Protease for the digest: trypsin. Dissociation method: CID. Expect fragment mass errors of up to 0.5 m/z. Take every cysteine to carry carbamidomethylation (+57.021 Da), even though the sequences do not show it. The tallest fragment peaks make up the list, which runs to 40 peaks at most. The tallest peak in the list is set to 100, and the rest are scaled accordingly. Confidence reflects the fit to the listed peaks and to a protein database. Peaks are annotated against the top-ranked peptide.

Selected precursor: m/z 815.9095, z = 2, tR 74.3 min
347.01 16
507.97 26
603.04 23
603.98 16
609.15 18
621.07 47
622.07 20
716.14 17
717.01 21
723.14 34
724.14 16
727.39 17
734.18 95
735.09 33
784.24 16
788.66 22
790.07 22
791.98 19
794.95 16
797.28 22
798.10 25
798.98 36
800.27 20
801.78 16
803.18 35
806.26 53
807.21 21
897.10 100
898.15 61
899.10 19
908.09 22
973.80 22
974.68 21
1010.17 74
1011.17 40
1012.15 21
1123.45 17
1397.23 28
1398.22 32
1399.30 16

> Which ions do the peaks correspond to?
897.10: y(8)
734.18: b(6)
1010.17: y(9)
898.15: y(8) isotope
621.07: b(5)
1011.17: y(9) isotope
803.18: b(7)-H2O
723.14: y(6)
735.09: b(6) isotope
1397.23: b(12)
507.97: b(4)
603.04: b(5)-H2O
908.09: b(8)
622.07: b(5) isotope
609.15: y(5)
1123.45: y(10)
716.14: b(6)-H2O
724.14: y(6) isotope
347.01: y(3)

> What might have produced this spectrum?
SWYAIISSNDFISK [high]

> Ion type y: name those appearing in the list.
y3, y5, y6, y8, y9 and y10.